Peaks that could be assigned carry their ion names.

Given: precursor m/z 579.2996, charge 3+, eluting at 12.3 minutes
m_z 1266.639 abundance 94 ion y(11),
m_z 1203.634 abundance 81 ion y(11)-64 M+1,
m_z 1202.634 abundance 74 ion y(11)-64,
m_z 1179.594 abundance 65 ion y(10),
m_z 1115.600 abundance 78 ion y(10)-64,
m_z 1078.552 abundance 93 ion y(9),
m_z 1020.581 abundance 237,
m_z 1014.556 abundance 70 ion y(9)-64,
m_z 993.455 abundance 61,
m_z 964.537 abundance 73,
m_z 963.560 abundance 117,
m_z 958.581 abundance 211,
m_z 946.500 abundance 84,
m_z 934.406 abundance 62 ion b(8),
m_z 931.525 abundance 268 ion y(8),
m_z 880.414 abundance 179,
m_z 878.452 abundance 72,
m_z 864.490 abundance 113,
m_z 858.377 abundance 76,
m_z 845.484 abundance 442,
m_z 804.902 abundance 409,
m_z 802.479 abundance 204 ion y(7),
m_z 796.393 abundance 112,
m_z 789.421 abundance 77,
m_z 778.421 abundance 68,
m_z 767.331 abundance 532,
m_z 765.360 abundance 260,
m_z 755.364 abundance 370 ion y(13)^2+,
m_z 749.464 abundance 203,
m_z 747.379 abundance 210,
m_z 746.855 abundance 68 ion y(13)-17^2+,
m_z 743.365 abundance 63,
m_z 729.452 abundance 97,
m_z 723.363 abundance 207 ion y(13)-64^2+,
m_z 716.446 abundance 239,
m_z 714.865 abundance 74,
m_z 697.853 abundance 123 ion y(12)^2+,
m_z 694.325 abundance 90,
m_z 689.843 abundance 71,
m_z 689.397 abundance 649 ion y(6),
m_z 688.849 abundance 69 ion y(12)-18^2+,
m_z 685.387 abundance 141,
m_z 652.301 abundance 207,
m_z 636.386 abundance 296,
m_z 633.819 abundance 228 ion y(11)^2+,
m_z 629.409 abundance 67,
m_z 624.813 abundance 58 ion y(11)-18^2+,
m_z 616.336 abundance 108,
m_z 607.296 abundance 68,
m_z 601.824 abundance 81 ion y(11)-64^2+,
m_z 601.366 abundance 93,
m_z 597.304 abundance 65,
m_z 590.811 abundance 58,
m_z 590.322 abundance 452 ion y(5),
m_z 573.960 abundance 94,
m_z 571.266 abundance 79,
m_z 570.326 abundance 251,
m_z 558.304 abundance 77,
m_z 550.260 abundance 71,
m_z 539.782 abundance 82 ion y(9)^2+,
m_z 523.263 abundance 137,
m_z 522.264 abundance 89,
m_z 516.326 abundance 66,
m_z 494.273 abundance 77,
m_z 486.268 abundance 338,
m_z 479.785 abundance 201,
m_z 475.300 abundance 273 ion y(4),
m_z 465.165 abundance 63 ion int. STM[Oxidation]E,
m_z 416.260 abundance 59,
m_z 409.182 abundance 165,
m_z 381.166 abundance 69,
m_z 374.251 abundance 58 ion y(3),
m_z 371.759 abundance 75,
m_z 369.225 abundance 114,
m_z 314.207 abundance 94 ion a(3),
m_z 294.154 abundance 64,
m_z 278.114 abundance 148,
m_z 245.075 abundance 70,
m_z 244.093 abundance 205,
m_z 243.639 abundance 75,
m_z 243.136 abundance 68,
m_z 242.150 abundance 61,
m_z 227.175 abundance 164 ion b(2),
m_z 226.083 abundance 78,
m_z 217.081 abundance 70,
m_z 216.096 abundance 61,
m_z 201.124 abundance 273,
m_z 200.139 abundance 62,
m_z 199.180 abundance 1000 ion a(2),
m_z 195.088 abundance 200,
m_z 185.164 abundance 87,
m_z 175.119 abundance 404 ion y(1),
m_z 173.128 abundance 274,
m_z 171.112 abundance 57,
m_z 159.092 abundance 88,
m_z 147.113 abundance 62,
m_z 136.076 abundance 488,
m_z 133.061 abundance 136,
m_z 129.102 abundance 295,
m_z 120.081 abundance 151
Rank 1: LIDQSTM[Oxidation]EIVDTAKR
Conf.: 0.99
PTMs: oxidation on M7
Elemental formula: C72H126N20O27S
Mass error: -3.0 ppm
Explained intensity: 35%
Bond coverage: 12 of 14
Measured neutral mass: 1734.877 Da
Further peaks fit a co-eluting peptide: HGVDLPAVPPR, charge 2, m/z 579.32; its peaks: b(2) at 195.088; b(3) at 294.154; y(3) at 369.225; b(4) at 409.182; b(5) at 522.264; y(6) at 636.386; y(7) at 749.464; b(8) at 789.421; y(8) at 864.490; y(9) at 963.560; y(10) at 1020.581

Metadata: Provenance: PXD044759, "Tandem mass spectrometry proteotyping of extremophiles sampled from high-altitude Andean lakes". Experimental condition: organism: unclassified Chromatiaceae bacterium; strain: isolate SS13; material: cells. Proteins were proteolysed with trypsin. Spectra from Q Exactive HF.